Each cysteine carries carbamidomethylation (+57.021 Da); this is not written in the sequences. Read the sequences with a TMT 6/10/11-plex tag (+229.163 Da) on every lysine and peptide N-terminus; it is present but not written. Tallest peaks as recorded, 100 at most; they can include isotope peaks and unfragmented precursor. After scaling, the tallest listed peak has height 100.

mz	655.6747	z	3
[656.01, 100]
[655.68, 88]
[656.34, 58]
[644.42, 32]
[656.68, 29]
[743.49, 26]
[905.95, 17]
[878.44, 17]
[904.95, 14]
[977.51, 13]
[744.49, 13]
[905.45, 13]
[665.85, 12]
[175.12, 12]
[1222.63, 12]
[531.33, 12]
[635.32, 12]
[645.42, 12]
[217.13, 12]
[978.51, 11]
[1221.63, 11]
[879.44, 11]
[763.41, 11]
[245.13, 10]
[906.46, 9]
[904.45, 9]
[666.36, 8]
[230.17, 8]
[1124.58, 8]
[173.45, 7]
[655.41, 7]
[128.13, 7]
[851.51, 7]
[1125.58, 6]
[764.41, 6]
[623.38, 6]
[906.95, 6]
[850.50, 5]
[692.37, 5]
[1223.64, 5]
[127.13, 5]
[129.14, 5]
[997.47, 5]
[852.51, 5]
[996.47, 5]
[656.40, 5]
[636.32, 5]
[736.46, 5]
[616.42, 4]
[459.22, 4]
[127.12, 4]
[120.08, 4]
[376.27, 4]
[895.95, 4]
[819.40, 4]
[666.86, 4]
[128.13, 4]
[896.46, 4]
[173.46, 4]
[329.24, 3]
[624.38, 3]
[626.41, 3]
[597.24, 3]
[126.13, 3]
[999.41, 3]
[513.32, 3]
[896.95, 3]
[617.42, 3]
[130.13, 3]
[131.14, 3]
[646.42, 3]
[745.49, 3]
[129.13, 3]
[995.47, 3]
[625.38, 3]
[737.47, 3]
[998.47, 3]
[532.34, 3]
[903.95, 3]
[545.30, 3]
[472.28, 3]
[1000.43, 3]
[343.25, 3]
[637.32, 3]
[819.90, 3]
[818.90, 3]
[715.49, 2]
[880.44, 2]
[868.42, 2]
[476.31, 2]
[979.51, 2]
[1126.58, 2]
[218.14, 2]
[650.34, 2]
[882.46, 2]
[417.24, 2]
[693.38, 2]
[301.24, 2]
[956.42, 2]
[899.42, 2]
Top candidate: VFFLNVPFDSIMER with a sodium ion in place of a proton (+21.982 Da) (unlocalised) (probable, 90%)
Protein's organism: Homo sapiens
Matched peaks: imm F (120.08), tag reporter (126.13), tag reporter (127.12), tag reporter (127.13), tag reporter (128.13), tag reporter (128.13), tag reporter (129.13), tag reporter (129.14), tag reporter (130.13), tag reporter (131.14), y1 (175.12), tag ion (230.17), a1 (301.24), b1 (329.24), b2 (476.31), b3 (623.38), b3 isotope (624.38), y5 (635.32), y5 isotope (636.32), y5 2nd isotope (637.32), precursor^3 (655.68), precursor^3 isotope (656.01), precursor^3 2nd isotope (656.34), precursor^3 3rd isotope (656.68), b4 (736.46), b4 isotope (737.47), y13^2 (818.90), y13^2 isotope (819.40), y13^2 2nd isotope (819.90), b5 (850.50), y8-17 (999.41), y8-17 isotope (1000.43)

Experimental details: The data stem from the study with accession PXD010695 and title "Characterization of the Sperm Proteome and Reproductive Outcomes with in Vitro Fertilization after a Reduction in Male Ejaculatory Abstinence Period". Organism(s): Homo sapiens. Conditions of this sample: material: sperm from semen; clinical group: normal. The protease here was trypsin. The peptide ions were fragmented by HCD; the mass spectrometer was Orbitrap Fusion.